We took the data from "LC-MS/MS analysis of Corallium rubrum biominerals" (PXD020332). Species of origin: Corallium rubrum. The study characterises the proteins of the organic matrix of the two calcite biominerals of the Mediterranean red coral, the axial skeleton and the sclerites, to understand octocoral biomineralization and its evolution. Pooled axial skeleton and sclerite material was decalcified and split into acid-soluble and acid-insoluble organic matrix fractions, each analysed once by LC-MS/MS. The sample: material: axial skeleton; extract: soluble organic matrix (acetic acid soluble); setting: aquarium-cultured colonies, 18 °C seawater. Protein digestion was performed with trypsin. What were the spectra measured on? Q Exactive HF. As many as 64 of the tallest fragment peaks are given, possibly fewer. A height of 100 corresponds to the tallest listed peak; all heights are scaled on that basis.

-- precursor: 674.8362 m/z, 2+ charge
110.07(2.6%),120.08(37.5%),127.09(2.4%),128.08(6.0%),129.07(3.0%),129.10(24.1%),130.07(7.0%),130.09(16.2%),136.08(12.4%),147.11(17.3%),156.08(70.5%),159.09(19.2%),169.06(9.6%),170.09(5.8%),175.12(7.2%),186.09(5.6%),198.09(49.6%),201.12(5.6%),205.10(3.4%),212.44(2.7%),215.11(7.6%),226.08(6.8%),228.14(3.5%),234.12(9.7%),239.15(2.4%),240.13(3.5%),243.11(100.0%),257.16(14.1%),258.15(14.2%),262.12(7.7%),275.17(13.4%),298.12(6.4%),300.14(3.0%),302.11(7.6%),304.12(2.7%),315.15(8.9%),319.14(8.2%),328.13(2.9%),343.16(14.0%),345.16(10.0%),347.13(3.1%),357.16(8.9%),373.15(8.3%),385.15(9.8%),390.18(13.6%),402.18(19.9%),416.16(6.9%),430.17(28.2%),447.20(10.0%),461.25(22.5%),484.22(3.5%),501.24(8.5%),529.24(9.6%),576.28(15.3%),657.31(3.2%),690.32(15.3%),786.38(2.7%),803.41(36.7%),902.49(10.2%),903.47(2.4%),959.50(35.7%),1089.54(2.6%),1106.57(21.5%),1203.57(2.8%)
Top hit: [+57.0215]-ANFGVLNDWQK
Match probability: 0.55
Lower-ranked matches: none of these [0.45]
Ions assigned: 147.11 (y(1)), 275.17 (y(2)), 461.25 (y(3)), 576.28 (y(4)), 690.32 (y(5)), 803.41 (y(6)), 959.50 (y(8)), 1106.57 (y(9)), 129.07 (b(1)), 243.11 (b(2)), 390.18 (b(3)), 447.20 (b(4)), 129.10 (y(1)-H2O), 130.09 (y(1)-NH3), 257.16 (y(2)-H2O), 258.15 (y(2)-NH3), 786.38 (y(6)-NH3), 1089.54 (y(9)-NH3), 226.08 (b(2)-NH3), 373.15 (b(3)-NH3), 430.17 (b(4)-NH3), 529.24 (b(5)-NH3), 215.11 (a(2)), 205.10 (internal-FG), 228.14 (internal-LN), 234.12 (internal-NF-CO), 262.12 (internal-NF), 302.11 (internal-DW), 315.15 (internal-WQ), 319.14 (internal-NFG), 343.16 (internal-LND), 416.16 (internal-NDW), 120.08 (F immonium), 159.09 (W immonium)